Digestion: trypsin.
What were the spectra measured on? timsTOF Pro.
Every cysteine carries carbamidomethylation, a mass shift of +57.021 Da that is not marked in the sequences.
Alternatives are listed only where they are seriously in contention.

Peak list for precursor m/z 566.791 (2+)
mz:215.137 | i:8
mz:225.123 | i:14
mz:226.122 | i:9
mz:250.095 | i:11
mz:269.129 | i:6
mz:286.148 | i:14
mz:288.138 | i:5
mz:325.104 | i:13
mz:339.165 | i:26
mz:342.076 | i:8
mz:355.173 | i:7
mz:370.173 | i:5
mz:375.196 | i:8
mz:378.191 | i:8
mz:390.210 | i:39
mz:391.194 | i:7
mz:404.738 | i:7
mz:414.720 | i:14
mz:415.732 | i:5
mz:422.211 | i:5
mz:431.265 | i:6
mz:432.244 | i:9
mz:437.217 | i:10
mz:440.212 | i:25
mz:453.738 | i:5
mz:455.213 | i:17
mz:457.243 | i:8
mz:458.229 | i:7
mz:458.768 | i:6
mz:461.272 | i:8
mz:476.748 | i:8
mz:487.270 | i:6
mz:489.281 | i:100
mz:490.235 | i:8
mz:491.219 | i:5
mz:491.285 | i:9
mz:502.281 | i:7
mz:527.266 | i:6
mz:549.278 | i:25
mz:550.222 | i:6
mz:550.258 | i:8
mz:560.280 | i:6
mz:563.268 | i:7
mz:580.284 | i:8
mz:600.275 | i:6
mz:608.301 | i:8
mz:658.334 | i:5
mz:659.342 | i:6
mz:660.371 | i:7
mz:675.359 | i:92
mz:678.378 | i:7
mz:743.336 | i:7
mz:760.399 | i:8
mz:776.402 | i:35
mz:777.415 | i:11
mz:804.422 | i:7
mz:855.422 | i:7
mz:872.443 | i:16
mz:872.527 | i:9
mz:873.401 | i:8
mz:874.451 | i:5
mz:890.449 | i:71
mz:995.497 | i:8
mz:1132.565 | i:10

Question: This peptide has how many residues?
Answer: It contains 9 residues.

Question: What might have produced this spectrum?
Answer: EINTWVSQR
Estimated confidence: near certain

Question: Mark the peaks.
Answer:
215.137 → a2
225.123 → b2-H2O
286.148 → y2-NH3
339.165 → b3-H2O
390.210 → y3
437.217 → y7-NH3++
440.212 → b4-H2O
458.229 → b4
489.281 → y4
658.334 → y5-NH3
675.359 → y5
776.402 → y6
872.443 → y7-H2O
890.449 → y7

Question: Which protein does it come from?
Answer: Monoglyceride lipase (JEQ12_008628, A0A835ZXN7), residues 350 to 358; the same sequence is also encoded elsewhere (other genes: 1).

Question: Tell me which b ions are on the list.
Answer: b4.

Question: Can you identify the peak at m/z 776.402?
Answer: Identity of m/z 776.402: y6 - the last 6 residues (TWVSQR), charge 1+.

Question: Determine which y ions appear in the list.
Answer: y3, y4, y5, y6 and y7.